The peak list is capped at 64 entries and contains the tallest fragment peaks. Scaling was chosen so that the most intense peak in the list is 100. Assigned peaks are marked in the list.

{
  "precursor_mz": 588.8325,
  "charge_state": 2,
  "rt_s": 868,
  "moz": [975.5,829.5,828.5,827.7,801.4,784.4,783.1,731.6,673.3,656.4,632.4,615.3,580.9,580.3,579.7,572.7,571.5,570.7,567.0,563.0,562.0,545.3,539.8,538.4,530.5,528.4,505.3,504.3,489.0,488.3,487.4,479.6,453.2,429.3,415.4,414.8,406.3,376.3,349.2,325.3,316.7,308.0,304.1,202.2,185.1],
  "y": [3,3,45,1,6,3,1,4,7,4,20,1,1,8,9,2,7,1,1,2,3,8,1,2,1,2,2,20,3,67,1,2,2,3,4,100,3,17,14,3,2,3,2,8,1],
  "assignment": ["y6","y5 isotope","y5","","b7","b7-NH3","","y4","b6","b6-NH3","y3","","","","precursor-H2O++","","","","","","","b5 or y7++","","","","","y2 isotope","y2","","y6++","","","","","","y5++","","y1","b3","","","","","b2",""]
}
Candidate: SNFPVQQK[TMT6plex] (99%)
Chemical formula: C50[13C]4H86N13[15N]O15
Monoisotopic mass: 1175.6502 Da
Error: +0.2 ppm
Backbone bonds with an ion: 6 of 7
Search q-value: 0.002
Measured neutral mass: 1175.650 Da

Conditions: The study's record names Homo sapiens and Mus musculus. Recorded for this sample: material: sorted blood reticulocytes; method: TMT multiplexed, SPS-MS3 with FAIMS; fraction: BPRP fraction 11. Proteins were cut into peptides with trypsin. MS/MS fragmentation: CID. MS2 resolution: low (0.5 m/z tolerance).